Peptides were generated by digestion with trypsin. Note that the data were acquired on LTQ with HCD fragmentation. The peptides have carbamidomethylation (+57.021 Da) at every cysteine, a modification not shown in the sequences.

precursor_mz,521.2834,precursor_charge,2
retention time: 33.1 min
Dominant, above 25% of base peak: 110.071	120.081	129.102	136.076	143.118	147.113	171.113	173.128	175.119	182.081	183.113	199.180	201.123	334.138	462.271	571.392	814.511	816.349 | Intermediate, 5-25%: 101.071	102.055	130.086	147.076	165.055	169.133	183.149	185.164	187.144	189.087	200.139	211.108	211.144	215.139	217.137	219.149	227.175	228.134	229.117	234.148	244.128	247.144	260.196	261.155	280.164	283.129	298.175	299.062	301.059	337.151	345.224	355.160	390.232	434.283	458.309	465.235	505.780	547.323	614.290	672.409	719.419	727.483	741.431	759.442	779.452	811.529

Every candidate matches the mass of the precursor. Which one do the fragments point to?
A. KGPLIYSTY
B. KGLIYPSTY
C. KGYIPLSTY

The peptide is KGYIPLSTY (C). Compare the matched b and y ions: 4 for A, 4 for B and 6 for C.

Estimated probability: 99%
Ions assigned: 136.076: imm. Y; 182.081: y1; 280.164: b5²⁺; 283.129: y2; 462.271: b4; 465.235: y4-H2O; 672.409: b6; 741.431: b7-H2O; 759.442: b7